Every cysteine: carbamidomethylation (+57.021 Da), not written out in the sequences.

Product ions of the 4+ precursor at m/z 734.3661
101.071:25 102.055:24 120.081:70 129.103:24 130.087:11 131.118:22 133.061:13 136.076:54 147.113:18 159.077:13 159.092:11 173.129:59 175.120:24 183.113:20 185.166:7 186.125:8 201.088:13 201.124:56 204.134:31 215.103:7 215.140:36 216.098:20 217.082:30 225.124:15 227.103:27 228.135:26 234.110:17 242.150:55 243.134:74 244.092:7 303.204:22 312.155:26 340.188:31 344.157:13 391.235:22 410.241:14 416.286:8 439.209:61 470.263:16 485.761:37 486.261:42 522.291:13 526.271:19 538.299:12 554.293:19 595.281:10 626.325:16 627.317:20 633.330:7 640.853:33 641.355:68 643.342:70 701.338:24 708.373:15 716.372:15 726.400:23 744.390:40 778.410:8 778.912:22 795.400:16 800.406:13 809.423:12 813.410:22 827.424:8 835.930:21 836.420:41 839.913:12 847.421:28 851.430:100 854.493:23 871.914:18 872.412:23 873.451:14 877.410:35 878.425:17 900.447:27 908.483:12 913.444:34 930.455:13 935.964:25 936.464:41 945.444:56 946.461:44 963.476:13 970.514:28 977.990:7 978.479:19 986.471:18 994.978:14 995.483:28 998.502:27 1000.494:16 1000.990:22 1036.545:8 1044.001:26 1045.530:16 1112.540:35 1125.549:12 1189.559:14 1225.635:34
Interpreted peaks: imm(Q) at 101.071 | imm(E) at 102.055 | imm(F) at 120.081 | imm(Y) at 136.076 | y1 at 175.120 | b2-NH3 at 225.124 | b2 at 242.150 | y7(2+) at 439.209 | b4 at 470.263 | y4-H2O at 486.261 | y10(2+) at 595.281 | b5 at 633.330 | y7-CH4SO at 813.410 | y15-CH4SO(2+) at 839.913 | b7 at 847.421 | y15(2+) at 871.914 | y15(2+) iso1 at 872.412 | b15(2+) at 873.451 | y7 at 877.410 | y16-CH4SO(2+) at 913.444 | y16(2+) at 945.444 | y17-NH3(2+) at 986.471 | y17(2+) at 994.978 | y17(2+) iso1 at 995.483 | y10-CH4SO at 1125.549 | y10 at 1189.559
Likeliest peptide: LQLDYVDVVFANRPDPNTPM(ox)EETVR (high, 90%)
Elemental formula: C128H200N34O43S
Calculated mass: 2933.4229 Da
Precursor error: +4.2 ppm
Protein: Voltage-gated potassium channel subunit beta-2 (KCNAB2, A0A8V0ZHH6)
Protein's organism: Gallus gallus

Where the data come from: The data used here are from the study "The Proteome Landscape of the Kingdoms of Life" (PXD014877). Sample details: organism: Gallus gallus; fraction: high-pH fraction 7. Digestion protease: trypsin. Recorded with HCD fragmentation (instrument: Q Exactive).